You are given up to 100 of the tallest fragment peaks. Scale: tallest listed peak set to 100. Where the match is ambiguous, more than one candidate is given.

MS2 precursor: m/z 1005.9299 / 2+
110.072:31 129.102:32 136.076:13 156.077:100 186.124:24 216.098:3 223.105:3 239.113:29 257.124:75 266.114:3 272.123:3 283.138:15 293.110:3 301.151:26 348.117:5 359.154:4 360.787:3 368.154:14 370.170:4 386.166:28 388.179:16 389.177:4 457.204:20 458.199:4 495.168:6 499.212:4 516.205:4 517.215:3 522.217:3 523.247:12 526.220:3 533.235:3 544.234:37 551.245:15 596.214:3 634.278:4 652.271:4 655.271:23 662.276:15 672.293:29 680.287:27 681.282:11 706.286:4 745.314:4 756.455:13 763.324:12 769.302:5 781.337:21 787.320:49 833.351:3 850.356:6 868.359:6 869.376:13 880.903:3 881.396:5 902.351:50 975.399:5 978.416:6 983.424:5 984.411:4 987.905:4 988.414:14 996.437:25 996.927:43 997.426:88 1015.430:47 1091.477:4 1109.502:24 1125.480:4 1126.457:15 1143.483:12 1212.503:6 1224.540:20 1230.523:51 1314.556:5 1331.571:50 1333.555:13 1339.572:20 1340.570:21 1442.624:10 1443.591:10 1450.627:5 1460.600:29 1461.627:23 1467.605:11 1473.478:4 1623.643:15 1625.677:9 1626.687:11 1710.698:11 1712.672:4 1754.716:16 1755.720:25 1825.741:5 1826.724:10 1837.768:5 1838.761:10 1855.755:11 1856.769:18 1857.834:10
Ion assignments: 156.077 is y1, 257.124 is y2, 386.166 is y3, 457.204 is y4, 544.234 is y5, 672.293 is y6, 787.320 is y7, 902.351 is y8, 1015.430 is y9, 1143.483 is y10, 1230.523 is y11, 1331.571 is y12, 1460.600 is y13, 1710.698 is y15, 1825.741 is y16, 186.124 is b2, 301.151 is b3, 388.179 is b4, 551.245 is b5, 680.287 is b6, 781.337 is b7, 868.359 is b8, 996.437 is b9, 1109.502 is b10, 1224.540 is b11, 1339.572 is b12, 1467.605 is b13, 1625.677 is b15, 1754.716 is b16, 1855.755 is b17, 239.113 is y2-H2O, 368.154 is y3-H2O, 526.220 is y5-H2O, 655.271 is y6-NH3, 769.302 is y7-H2O, 499.212 is y9-H2O^2, 1125.480 is y10-H2O, 1126.457 is y10-NH3, 1212.503 is y11-H2O, 1314.556 is y12-NH3, 1442.624 is y13-H2O, 1443.591 is y13-NH3, 283.138 is b3-H2O, 370.170 is b4-H2O, 533.235 is b5-H2O, 662.276 is b6-H2O, 763.324 is b7-H2O, 850.356 is b8-H2O, 978.416 is b9-H2O, 1837.768 is b17-H2O, 1838.761 is b17-NH3, 523.247 is a5, 996.927 is prec-H2O^2, 997.426 is prec-NH3^2, 216.098 is internal SQ, 293.110 is internal YE, 495.168 is internal DSYE, 110.072 is H immonium, 136.076 is Y immonium, 1340.570 is b12 iso1, 1626.687 is b15 iso1, 1755.720 is b16 iso1, 1856.769 is b17 iso1
Candidate: GKDSYETSQLDDQSAETH
Reliability: firm
Competing matches: n/a
Modified residues: none; Precursor error: +0.1 ppm; Species: Homo sapiens

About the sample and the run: The sample under study is from Homo sapiens. Dissociation method: HCD.